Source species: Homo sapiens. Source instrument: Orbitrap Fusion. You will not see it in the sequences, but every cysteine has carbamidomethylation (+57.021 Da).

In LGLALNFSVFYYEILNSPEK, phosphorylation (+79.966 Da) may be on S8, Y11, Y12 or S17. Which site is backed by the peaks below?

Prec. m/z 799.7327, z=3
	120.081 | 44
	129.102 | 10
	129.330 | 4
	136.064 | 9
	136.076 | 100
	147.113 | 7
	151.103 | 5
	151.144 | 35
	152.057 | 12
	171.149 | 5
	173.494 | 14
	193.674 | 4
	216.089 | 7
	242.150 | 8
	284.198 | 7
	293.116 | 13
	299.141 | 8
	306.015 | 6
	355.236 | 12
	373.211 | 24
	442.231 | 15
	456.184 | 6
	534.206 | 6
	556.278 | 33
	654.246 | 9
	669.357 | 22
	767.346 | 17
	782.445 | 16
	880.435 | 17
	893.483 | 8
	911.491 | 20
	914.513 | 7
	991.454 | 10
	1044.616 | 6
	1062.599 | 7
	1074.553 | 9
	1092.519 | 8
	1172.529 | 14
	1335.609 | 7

The position is S17, as in LGLALNFSVFYYEILNS(ph)PEK. For y5 at 654.246, y6 at 767.346 and y7 at 880.435, S17 gives a match and placement on Y12 gives none. The site that agrees with y6 at 767.346, y7 at 880.435 and y9 at 1172.529 is S17 and not Y11. Supporting ion data: y6 at 767.346, y7 at 880.435 and y9 at 1172.529. Fit: S17, not S8.

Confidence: very high
Assignments:
| m/z | ion |
|---|---|
| 136.076 | Imm-Y |
| 120.081 | Imm-F |
| 556.278 | y5-H3PO4 |
| 373.211 | y3 |
| 669.357 | y6-H3PO4 |
| 911.491 | y8-H3PO4 |
| 767.346 | y6 |
| 880.435 | y7 |
| 782.445 | y7-H3PO4 |
| 442.231 | y4-H3PO4 |
| 1172.529 | y9 |
| 293.116 | int. YE |
| 355.236 | b4 |
| 991.454 | y8-H2O |
| 129.102 | y1-H2O |
| 654.246 | y5 |
| 1074.553 | y9-H3PO4 |
| 242.150 | int. GLA |
| 1335.609 | y10 |
| 147.113 | y1 |
| 284.198 | b3 |
| 1062.599 | b10 |
| 1044.616 | b10-H2O |
| 456.184 | int. YYE |